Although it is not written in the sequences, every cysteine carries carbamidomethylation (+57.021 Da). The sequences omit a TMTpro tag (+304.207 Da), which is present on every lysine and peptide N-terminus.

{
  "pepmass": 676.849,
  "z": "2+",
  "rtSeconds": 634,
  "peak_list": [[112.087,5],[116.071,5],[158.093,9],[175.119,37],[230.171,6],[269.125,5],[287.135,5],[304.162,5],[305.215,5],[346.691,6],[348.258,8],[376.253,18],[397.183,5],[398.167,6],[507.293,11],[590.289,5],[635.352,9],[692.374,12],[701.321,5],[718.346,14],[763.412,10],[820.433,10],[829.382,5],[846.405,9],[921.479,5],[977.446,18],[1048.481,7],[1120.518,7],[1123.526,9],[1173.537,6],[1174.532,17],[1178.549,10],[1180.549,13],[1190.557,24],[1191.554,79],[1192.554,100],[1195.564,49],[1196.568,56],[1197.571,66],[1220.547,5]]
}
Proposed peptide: AMQGAGTQER
Chance of being right: 99%
Modifications: only the fixed ones; Elemental formula: C48[13C]7H94N16[15N]2O19S; Intensity explained: 30%; Bond coverage: 9 of 9; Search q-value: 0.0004; Source protein: Annexin A7 (ANXA7, P20073); Position in protein: 269-278; Neutral mass: 1351.683 Da; Order taken from the database: none
Fragment assignments: 175.119 is y1+; 304.162 is y2+; 590.289 is y5+; 718.346 is y7+; 846.405 is y8+; 977.446 is y9+; 376.253 is b1+; 507.293 is b2+; 635.352 is b3+; 692.374 is b4+; 763.412 is b5+; 820.433 is b6+; 921.479 is b7+; 158.093 is y1-NH3+; 287.135 is y2-NH3+; 701.321 is y7-NH3+; 829.382 is y8-NH3+; 348.258 is a1+; 112.087 is imm. R-NH3; 305.215 is intact tag

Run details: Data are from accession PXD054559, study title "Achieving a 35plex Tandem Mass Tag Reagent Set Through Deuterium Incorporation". Sample from Homo sapiens. Sample details: material: cells. Digestion: trypsin. Which fragmentation method? HCD.